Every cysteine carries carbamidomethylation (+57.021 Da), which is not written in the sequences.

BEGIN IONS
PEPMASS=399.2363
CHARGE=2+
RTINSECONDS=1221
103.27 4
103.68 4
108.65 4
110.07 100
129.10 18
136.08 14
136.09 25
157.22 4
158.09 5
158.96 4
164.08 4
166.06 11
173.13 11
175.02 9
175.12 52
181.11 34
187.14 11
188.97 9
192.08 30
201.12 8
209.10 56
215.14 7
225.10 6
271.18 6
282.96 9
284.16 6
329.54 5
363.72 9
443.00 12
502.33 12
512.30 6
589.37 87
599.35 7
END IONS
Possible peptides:
1. AHSITIR: 90%
Chemical formula: C34H60N12O10
Share of listed intensity explained: 68%
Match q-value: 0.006
Protein match: Alpha-2-macroglobulin domain-containing protein (HMPREF9195_01660, A0AA87NR55)
Position in protein: 1374-1380
Observed mass: 796.458 Da
Identified fragments: 175.12 y1 +R, 502.33 y4 +ITI, 589.37 y5 +S, 363.72 y6(2+) +H, 209.10 b2 +AH, 158.09 y1-17, 271.18 y2-17, 181.11 a2, 173.13 int SI-28, 187.14 int IT-28, 201.12 int SI, 215.14 int IT, 110.07 immonium H

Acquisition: Experimental condition: material: cell pellet. The proteins had been digested by trypsin. These spectra were measured on Q Exactive.